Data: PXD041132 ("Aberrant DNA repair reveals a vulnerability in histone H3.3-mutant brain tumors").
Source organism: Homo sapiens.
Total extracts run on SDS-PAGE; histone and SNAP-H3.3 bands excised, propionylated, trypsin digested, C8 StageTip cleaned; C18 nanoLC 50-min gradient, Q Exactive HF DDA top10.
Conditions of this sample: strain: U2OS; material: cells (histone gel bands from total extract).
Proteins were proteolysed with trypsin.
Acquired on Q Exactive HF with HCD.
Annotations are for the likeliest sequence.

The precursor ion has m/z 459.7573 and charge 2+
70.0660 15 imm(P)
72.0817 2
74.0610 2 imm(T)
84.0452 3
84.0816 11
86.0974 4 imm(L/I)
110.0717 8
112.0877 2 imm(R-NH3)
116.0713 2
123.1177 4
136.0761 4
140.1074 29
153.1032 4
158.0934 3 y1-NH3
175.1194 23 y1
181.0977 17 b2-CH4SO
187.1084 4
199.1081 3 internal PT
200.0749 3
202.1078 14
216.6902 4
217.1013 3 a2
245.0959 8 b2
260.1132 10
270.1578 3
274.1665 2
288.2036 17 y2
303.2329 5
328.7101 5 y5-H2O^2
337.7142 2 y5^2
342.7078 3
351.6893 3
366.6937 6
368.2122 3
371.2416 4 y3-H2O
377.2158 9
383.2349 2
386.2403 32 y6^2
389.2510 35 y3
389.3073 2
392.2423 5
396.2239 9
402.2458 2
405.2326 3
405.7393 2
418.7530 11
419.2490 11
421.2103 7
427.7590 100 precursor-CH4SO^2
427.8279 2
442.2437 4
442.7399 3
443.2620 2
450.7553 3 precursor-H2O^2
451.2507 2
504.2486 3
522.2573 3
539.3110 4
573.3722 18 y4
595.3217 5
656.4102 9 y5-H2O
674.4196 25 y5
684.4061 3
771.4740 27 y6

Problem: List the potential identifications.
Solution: M[Oxidation]PTK[Propionyl]TLR
Certainty: very likely

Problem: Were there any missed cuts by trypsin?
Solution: Missed cleavages: none.

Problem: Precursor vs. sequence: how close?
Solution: The calculated m/z comes out at 459.7575, for an error of -0.4 ppm.

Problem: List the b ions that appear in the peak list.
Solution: b2.